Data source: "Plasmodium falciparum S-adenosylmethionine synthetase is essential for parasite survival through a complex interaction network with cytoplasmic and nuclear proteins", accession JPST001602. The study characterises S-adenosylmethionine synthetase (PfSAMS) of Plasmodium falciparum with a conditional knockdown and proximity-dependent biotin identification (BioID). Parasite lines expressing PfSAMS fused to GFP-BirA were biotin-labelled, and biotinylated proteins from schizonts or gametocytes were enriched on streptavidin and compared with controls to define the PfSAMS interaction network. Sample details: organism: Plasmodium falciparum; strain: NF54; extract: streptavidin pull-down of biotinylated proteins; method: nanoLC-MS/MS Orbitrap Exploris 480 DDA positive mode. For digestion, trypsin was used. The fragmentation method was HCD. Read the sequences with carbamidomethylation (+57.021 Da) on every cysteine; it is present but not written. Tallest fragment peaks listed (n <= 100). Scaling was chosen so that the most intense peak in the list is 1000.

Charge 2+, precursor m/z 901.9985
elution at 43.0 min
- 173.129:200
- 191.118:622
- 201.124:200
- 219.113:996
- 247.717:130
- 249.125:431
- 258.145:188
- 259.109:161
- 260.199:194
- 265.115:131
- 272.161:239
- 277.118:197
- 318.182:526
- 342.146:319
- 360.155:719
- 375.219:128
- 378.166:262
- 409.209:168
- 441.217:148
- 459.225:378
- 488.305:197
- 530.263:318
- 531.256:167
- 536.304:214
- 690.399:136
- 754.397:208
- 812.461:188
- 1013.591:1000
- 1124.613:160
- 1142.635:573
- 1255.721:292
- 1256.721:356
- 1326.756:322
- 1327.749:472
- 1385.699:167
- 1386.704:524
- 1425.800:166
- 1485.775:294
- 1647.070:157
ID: EFTVAIEPDITVLDLK (confidence 0.99)
Modifications: none | Calculated monoisotopic mass: 1801.9713 Da | Precursor error: +6.2 ppm | Share of listed intensity explained: 57% | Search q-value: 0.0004 | Residues the ladder does not order: E1-F2, P8-V12, L15-K16
Ions assigned:
| m/z | ion |
|---|---|
| 173.129 | internal TV-CO |
| 201.124 | internal TV |
| 249.125 | a2 |
| 259.109 | b2-H2O |
| 260.199 | y2 |
| 272.161 | internal TVA |
| 277.118 | b2 |
| 360.155 | b3-H2O |
| 375.219 | y3 |
| 378.166 | b3 |
| 459.225 | b4-H2O |
| 488.305 | y4 |
| 530.263 | b5-H2O |
| 1013.591 | y9 |
| 1124.613 | y10-H2O |
| 1142.635 | y10 |
| 1255.721 | y11 |
| 1256.721 | y11 M+1 |
| 1326.756 | y12 |
| 1327.749 | y12 M+1 |
| 1425.800 | y13 |